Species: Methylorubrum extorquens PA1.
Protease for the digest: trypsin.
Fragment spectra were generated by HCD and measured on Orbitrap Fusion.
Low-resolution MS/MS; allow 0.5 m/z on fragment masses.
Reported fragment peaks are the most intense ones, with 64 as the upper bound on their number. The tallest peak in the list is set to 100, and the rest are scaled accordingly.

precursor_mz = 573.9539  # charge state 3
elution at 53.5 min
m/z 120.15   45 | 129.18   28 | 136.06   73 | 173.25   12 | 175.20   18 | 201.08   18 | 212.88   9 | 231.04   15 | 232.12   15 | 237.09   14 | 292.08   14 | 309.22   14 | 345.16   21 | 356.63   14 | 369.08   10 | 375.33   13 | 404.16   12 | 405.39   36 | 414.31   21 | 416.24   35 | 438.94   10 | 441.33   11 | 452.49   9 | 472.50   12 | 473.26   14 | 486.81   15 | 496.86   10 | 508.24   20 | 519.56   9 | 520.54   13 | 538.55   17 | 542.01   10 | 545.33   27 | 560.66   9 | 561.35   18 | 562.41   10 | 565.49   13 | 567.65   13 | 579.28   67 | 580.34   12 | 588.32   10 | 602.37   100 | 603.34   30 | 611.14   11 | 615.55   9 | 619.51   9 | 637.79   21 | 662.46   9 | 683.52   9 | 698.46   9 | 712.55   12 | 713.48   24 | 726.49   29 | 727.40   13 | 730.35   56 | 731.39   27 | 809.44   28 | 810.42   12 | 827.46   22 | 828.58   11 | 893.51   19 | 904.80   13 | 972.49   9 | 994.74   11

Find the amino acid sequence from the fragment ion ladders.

Precursor at m/z 573.9539 and 3+, hence neutral mass 1718.840 Da.

In the y series, reading runs from the C-terminus and begins at water plus a proton (19.018):
y1 175.20: +156.18 = R
y2 232.12: +56.92 = G
y3 345.16: +113.04 = L/I
y4 416.24: +71.08 = A
y5 545.33: +129.09 = E
y6 602.37: +57.04 = G
y7 730.35: +127.98 = K/Q
y8 893.51: +163.16 = Y
Delta (MH+ - last y): 826.34 = residues not identified by this step

With a proton (1.007) as the starting point, the b ladder from the N-terminus reads:
b? 508.24: +507.23 = residues not identified by this step
b? 579.28: +71.04 = A
b? 726.49: +147.21 = F
b? 827.46: +100.97 = T

Together the steps give [507.23 Da]AFTY(K/Q)GEALGR, with each open stretch written as its mass. L is written for L/I.

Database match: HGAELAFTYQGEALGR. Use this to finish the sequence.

The gap of 507.23 is HGAEL, calculated 507.244.
Peptide mass: 1718.838 Da (calculated).

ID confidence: near certain
Fragment matches: 120.15 is imm(F); 136.06 is imm(Y); 173.25 is y3^2; 175.20 is y1; 232.12 is y2; 345.16 is y3; 405.39 is b8-18^2; 414.31 is b8^2; 416.24 is y4; 508.24 is b5; 545.33 is y5; 579.28 is b6; 580.34 is b6 iso1; 588.32 is b11^2; 602.37 is y6; 603.34 is y6 iso1; 726.49 is b7; 727.40 is b7 iso1; 730.35 is y7; 731.39 is y7 iso1; 809.44 is b8-18; 810.42 is b8-18 iso1; 827.46 is b8; 828.58 is b8 iso1; 893.51 is y8; 972.49 is b9-18